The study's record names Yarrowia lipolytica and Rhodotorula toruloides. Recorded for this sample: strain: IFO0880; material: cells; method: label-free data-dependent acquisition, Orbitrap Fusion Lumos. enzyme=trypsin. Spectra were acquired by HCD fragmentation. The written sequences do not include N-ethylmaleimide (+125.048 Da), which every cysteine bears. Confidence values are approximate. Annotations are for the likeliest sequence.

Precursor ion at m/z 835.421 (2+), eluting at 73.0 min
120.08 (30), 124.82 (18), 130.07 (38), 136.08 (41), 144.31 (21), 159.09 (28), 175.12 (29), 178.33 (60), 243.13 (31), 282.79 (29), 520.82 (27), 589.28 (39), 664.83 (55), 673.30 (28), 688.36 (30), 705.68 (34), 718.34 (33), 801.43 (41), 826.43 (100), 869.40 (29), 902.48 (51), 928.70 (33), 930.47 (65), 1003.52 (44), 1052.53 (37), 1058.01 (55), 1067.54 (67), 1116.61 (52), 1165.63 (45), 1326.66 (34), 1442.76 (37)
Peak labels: 120.08: F immonium; 175.12: y1; 243.13: b2; 589.28: y5; 664.83: y11²⁺; 688.36: y6; 801.43: y7; 826.43: precursor-H2O²⁺; 869.40: b7; 930.47: y8; 1067.54: y9
Proposed peptides:
1. EIVNFHELVPDMAR [99%]
PTMs: none
Chemical formula: C74H116N20O22S
Calculated mass: 1668.8294 Da
Cleavages seen: 8 of 13
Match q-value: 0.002